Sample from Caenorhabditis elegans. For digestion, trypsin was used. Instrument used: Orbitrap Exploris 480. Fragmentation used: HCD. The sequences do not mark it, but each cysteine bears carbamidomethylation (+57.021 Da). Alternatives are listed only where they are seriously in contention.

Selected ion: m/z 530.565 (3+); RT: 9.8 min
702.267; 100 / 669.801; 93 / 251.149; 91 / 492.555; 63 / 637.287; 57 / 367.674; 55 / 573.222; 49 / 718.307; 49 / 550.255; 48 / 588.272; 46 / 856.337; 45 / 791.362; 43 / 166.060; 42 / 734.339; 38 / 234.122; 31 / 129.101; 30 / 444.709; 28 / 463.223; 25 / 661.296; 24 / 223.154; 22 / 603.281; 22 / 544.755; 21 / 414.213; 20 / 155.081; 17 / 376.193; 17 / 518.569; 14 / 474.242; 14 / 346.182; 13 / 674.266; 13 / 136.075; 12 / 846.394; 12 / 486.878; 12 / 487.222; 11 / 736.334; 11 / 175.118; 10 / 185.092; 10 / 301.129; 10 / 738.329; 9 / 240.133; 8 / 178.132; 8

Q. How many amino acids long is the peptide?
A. 16 residues in total.

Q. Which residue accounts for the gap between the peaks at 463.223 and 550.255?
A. The gap comes to 87.032. The residue that fits is serine (S), residue mass 87.032.

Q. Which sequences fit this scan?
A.
- ERGDDEPGPSSSGSGR: 0.99

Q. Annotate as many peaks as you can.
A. 702.267 -> b6; 637.287 -> y7; 367.674 -> y8 2+; 573.222 -> b5; 550.255 -> y6; 856.337 -> b8; 791.362 -> y9; 734.339 -> y8; 444.709 -> y10 2+; 463.223 -> y5; 155.081 -> internal PG; 376.193 -> y4; 674.266 -> a6; 175.118 -> y1; 185.092 -> internal PS

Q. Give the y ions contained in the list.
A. y1, y4, y5, y6, y7, y8, y9 and y10.

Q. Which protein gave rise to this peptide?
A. Pre-mRNA-splicing factor 38 (prp-38, Q18942), residues 241 to 256.

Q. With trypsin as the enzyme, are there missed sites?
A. The count is 1, after R2.

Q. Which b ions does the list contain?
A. b5, b6 and b8.